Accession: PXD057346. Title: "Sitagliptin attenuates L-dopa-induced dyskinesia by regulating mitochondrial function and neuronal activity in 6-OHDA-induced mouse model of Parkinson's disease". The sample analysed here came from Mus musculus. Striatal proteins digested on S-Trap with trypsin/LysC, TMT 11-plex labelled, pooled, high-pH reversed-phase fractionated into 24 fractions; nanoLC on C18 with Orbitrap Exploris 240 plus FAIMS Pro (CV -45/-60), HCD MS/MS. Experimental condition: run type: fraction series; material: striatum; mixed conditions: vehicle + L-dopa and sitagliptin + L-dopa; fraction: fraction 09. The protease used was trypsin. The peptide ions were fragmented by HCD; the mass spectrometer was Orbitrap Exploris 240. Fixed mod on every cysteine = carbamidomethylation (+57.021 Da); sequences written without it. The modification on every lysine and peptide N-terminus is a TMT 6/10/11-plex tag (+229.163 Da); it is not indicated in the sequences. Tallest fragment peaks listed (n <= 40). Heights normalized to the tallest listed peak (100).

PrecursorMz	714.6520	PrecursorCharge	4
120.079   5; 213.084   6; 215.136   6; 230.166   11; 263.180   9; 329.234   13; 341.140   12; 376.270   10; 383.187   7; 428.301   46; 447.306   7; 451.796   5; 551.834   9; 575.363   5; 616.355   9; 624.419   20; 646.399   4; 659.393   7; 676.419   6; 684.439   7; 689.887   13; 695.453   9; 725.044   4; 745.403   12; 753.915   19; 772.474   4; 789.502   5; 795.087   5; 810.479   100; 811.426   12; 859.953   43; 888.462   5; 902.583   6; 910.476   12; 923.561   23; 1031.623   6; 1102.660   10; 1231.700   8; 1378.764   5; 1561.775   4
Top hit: VVPVADIITPN[Deamidated]QFEAELLSGRK, very high
Mods: deamidation on N11
Molecular formula: C124[13C]8H217N29[15N]2O38
Calculated monoisotopic mass: 2854.6210 Da
Mass error: -14.7 ppm
Explained intensity: 90%
Cleavages seen: 18 of 21
Organism: Mus musculus
Residues whose order the peaks leave open: P3-V4, S19-R21
Ion assignments: 120.079: immonium F, 213.084: internal PN[Deamidated], 215.136: internal IT, 230.166: intact tag, 329.234: b1, 341.140: internal PN[Deamidated]Q, 376.270: y1, 383.187: internal PVAD, 428.301: b2, 451.796: y6++, 551.834: y8++, 616.355: y9++, 624.419: b4, 659.393: y4-NH3, 676.419: y4, 689.887: y10++, 695.453: b5, 745.403: y11-NH3++, 753.915: y11++, 772.474: y5-NH3, 789.502: y5, 810.479: b6, 811.426: y12++, 859.953: y13++, 902.583: y6, 910.476: y14++, 923.561: b7, 1031.623: y7, 1102.660: y8, 1231.700: y9, 1378.764: y10